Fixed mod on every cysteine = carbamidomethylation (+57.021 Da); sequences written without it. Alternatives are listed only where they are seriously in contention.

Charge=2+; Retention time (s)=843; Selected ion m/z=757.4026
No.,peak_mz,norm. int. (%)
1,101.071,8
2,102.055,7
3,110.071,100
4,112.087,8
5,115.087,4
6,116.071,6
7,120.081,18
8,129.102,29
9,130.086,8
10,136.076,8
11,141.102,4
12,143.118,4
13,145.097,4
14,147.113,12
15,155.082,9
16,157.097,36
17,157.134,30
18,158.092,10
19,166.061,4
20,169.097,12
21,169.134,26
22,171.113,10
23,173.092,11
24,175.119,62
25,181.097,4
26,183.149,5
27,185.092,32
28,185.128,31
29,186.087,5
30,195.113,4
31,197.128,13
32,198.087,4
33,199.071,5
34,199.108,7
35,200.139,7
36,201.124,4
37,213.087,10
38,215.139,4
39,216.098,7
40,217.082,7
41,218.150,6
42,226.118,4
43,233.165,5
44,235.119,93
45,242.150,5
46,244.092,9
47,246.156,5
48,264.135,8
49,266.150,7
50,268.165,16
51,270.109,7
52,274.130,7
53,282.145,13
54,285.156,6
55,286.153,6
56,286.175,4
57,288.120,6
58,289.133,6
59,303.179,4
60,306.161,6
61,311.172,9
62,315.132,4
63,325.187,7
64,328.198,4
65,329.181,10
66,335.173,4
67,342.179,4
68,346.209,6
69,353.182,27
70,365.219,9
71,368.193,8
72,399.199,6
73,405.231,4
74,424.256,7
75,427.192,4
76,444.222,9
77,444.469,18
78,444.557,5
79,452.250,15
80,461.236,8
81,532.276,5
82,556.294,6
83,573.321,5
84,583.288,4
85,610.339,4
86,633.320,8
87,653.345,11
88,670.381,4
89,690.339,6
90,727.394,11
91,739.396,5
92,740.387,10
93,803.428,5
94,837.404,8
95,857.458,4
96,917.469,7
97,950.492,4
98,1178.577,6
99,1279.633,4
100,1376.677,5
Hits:
1. LATDPVNGLTADQAK [very strong, 99%]
Mods: none
Formula: C64H108N18O24
Calculated mass: 1512.7784 Da
Precursor mass error: +8.1 ppm
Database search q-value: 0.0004
Explained peaks:
101.07 immonium Q
129.10 y1-H2O
130.09 y1-NH3
147.11 y1
157.13 a2
185.13 b2
200.14 y2-H2O
201.12 y2-NH3
218.15 y2
268.17 b3-H2O
286.18 b3
328.20 y3-H2O
329.18 y3-NH3
346.21 y3
461.24 y4
532.28 y5
633.32 y6
803.43 y8
917.47 y9

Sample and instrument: Species listed for the study: Rattus norvegicus and Clonorchis sinensis. Sample conditions: time: adult stage. The protease used was trypsin. Note that the instrument was LTQ Orbitrap Elite.